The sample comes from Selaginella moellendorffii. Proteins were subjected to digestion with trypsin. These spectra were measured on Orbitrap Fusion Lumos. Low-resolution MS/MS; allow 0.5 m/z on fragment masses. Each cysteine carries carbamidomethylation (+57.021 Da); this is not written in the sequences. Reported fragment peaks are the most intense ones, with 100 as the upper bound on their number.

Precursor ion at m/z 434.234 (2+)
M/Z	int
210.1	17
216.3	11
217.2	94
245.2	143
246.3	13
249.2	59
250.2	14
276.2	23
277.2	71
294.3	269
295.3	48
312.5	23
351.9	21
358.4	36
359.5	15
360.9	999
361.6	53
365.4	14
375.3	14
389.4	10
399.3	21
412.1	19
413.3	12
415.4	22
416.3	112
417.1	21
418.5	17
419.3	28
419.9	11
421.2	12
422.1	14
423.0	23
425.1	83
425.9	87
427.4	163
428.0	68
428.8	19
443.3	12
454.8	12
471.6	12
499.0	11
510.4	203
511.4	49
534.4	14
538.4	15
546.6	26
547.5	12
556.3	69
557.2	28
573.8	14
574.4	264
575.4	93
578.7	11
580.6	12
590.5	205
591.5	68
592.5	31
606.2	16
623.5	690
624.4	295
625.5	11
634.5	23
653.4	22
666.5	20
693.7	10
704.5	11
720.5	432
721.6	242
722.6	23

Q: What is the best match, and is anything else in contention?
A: FPLSEFK (confidence 99%)

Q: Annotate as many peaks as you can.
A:
a2 217.2
b2 245.2
y2-H2O 276.2
y2 294.3
b3 358.4
y6^2 360.9
b4-H2O 427.4
y4 510.4
y4+i 511.4
b5-H2O 556.3
b5-H2O+i 557.2
b5 574.4
b5+i 575.4
y5 623.5
y5+i 624.4
y6 720.5

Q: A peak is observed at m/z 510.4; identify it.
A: Peak at m/z 510.4, assigned y4: the last 4 residues (SEFK), charge 1+.

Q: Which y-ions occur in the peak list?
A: y2, y4, y5 and y6.

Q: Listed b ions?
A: b2, b3 and b5.